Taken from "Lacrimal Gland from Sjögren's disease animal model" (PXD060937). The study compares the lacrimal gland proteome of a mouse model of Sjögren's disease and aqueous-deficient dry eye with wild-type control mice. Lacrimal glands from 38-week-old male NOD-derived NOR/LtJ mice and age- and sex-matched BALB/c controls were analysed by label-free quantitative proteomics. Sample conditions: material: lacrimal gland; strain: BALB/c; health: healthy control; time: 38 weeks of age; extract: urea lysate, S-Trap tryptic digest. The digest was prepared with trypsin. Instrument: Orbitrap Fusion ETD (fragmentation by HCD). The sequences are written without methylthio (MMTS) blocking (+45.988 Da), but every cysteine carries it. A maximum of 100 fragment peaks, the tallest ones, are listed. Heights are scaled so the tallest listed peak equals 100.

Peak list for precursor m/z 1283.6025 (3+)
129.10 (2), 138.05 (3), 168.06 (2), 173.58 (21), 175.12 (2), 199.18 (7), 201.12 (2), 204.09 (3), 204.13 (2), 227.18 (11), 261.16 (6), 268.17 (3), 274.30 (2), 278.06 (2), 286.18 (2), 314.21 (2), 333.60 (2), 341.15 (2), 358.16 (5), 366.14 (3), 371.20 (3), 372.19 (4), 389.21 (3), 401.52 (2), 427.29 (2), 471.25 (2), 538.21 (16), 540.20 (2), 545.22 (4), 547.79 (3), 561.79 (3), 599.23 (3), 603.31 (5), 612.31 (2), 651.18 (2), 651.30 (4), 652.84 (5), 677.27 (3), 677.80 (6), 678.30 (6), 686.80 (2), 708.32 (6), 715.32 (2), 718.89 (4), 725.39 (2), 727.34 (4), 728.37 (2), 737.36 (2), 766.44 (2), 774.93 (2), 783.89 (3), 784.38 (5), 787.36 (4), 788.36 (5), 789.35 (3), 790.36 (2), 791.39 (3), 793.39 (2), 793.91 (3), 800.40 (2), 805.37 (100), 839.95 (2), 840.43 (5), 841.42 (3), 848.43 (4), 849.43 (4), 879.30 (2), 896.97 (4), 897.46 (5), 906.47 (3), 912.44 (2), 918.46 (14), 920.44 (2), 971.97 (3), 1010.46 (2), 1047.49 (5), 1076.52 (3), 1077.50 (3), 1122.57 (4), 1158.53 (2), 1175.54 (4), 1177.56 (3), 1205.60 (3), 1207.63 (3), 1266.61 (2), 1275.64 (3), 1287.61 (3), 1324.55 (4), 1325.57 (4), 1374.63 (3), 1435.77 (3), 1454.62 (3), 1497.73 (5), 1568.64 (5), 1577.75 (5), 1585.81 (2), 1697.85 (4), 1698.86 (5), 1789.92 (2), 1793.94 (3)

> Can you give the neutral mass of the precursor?
3847.786 Da; that is (m/z − 1.00728) times 3.

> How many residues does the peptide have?
Residues: 35.

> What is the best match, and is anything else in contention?
#1 ILCPGGEGFRPNPITVILEDIDECQELPGLCQGGK: 99%

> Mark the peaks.
129.10 (y1-H2O) | 199.18 (a2) | 201.12 (internal-TV) | 204.13 (y2) | 227.18 (b2) | 261.16 (y3) | 268.17 (internal-LPG) | 278.06 (internal-CQ) | 314.21 (internal-ITV) | 341.15 (internal-PGGE) | 358.16 (b3-H2O) | 372.19 (y4-NH3) | 389.21 (y4) | 427.29 (internal-ITVI) | 471.25 (internal-ILED) | 538.21 (y5) | 545.22 (internal-PGLCQ) | 651.30 (y6) | 708.32 (y7) | 791.39 (b15-NH3++) | 805.37 (y8) | 840.43 (b16-H2O++) | 849.43 (b16++) | 896.97 (b17-H2O++) | 897.46 (b17-NH3++) | 918.46 (y9) | 1047.49 (y10) | 1076.52 (b10) | 1158.53 (y11-NH3) | 1175.54 (y11) | 1287.61 (b12) | 1324.55 (y12) | 1497.73 (b14) | 1568.64 (y14) | 1697.85 (b16) | 1698.86 (b16 iso1) | 1793.94 (b17-NH3)

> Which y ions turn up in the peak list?
y2, y3, y4, y5, y6, y7, y8, y9, y10, y11, y12 and y14.